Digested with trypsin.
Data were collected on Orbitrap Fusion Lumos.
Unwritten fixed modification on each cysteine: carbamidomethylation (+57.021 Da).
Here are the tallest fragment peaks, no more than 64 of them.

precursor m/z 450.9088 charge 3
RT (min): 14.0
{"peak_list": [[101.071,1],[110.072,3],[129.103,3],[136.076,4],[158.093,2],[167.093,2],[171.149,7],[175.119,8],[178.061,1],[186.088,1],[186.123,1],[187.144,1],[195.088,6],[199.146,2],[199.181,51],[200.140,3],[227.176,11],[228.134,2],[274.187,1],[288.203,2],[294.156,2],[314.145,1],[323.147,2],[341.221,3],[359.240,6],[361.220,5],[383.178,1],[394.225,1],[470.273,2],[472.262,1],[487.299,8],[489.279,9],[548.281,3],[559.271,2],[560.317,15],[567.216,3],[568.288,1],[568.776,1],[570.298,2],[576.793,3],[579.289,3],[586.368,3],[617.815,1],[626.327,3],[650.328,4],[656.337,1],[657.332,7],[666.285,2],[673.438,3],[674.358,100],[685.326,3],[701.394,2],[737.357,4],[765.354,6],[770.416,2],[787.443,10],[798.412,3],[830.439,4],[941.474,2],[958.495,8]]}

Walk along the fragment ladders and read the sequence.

The neutral mass of the precursor (m/z 450.9088, 3+) is 1349.705 Da.

y series from the C-terminal end, starting value H2O + H+ (19.018):
y1 175.119: +156.101 = R
y2 288.203: +113.084 = L/I
y3 359.240: +71.037 = A
y4 487.299: +128.059 = Q
y5 586.368: +99.069 = V
y6 701.394: +115.026 = D
y7 830.439: +129.045 = E
y8 958.495: +128.056 = Q
What is left from the last y ion to MH+: 392.22 = a stretch of undetermined residues

b fragments, read from the N-terminus, starting with one proton (1.007):
b2 199.146: +198.139 = tentatively V + V
b? 650.328: +451.182 = a stretch of undetermined residues
b? 765.354: +115.026 = D

Joining the ladders at b 199.146 and y 958.495: 194.08 = possibly G + H

Partial sequence: <198.139><194.08>QEDVQALR. Mass does not tell L from I, so L stands for either.

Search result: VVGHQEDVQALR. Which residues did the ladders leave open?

198.139: VV, 198.137 by calculation
194.08: GH, 194.080 by calculation
The peptide's calculated mass is 1349.705 Da.

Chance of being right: 0.99
Fragment annotation: y8 (958.495), y4 (487.299), y1 (175.119), a2 (171.149), b7 (765.354), y3 (359.240), y7 (830.439), a7 (737.357), b6 (650.328), imm H (110.072), y10²⁺ (576.793), y9²⁺ (548.281), y11²⁺ (626.327), y5 (586.368), y1-NH3 (158.093), y8-NH3 (941.474), y6 (701.394), y4-NH3 (470.273), VGH internal (294.156), b2 (199.146), GHQ internal (323.147), y2 (288.203), y11-NH3²⁺ (617.815), imm Q (101.071), b7²⁺ (383.178)
Probably co-isolated: LINAQSVR, 2+, precursor 450.77. Ions: b2 (227.176), y2 (274.187), b3 (341.221), y3 (361.220), y4 (489.279), y5 (560.317), y6 (674.358), y7 (787.443)